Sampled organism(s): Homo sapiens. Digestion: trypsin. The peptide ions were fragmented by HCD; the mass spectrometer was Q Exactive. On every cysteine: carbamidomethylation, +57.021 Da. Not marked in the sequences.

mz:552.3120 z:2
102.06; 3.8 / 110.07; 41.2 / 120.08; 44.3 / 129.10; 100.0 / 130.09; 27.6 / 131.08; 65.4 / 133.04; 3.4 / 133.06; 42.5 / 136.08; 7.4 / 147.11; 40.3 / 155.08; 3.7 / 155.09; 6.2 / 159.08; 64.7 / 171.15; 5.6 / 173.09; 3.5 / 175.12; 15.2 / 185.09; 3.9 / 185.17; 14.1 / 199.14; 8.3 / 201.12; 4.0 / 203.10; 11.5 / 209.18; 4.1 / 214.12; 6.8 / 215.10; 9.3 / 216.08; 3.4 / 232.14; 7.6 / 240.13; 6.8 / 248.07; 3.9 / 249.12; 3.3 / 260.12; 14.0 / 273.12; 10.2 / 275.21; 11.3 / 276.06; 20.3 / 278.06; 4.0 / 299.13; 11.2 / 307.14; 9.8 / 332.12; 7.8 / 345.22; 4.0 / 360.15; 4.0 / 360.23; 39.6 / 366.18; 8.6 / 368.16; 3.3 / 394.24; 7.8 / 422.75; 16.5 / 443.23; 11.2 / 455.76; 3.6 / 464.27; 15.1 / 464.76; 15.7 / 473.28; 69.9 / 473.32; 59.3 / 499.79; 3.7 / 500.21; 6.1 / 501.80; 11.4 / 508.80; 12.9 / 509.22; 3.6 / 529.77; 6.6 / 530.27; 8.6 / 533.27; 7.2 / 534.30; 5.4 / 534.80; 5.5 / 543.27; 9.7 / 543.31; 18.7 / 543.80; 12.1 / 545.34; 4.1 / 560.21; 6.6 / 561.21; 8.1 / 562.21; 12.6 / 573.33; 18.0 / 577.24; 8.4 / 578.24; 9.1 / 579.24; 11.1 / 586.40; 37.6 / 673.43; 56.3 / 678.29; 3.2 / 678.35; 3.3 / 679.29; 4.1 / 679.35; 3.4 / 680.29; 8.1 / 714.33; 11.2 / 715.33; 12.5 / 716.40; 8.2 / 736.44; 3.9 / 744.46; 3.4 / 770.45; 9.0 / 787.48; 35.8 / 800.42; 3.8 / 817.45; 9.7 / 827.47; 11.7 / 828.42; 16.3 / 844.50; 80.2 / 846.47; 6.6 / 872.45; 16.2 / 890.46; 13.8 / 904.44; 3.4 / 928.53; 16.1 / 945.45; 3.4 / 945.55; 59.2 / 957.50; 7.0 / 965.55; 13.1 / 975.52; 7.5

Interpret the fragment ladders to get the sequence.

Precursor at m/z 552.3120 and 2+, hence neutral mass 1102.609 Da.

Here is the y series, read from the C-terminus and starting from water plus a proton (19.018):
y1 147.11: +128.09 = K
y3 360.23: +213.12 = a gap (could be G + R, or N + V, in either order)
y4 473.32: +113.09 = L/I
y5 586.40: +113.08 = L/I
y6 673.43: +87.03 = S
y7 787.48: +114.05 = N
y8 844.50: +57.02 = G
y9 945.55: +101.05 = T
Difference between MH+ and the last y ion: 158.07 = a gap (could be A + S, or G + T, in either order)

The b ions, taken from the N-terminus, build up from a proton (1.007):
b2 159.08: +158.07 = a gap (could be A + S, or G + T, in either order)
b3 260.12: +101.04 = T

These steps get as far as {158.07}TGNSLL{213.12}K, leaving the gaps open. Leu and Ile weigh the same, so both are written L.

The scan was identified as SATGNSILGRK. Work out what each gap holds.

- SA: calculated 158.069, observed 158.07
- GR: calculated 213.123, observed 213.12
The whole peptide comes to 1102.609 Da, against 1102.609 measured.

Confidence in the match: 99%
Assigned peaks:
129.10,y(1)-H2O
844.50,y(8)
473.28,y(9)^2+
131.08,a(2)
159.08,b(2)
473.32,y(4)
945.55,y(9)
673.43,y(6)
147.11,y(1)
360.23,y(3)
586.40,y(5)
787.48,y(7)
130.09,y(1)-NH3
422.75,y(8)^2+
928.53,y(9)-NH3
464.76,y(9)-NH3^2+
464.27,y(9)-H2O^2+
260.12,b(3)
508.80,y(10)^2+
827.47,y(8)-NH3
299.13,b(4)-H2O
273.12,int(TGN)
770.45,y(7)-NH3
394.24,y(7)^2+
500.21,b(6)-H2O
360.15,int(TGNS)
201.12,int(SI)
155.08,int(AT-H2O)
499.79,y(10)-H2O^2+
173.09,int(AT)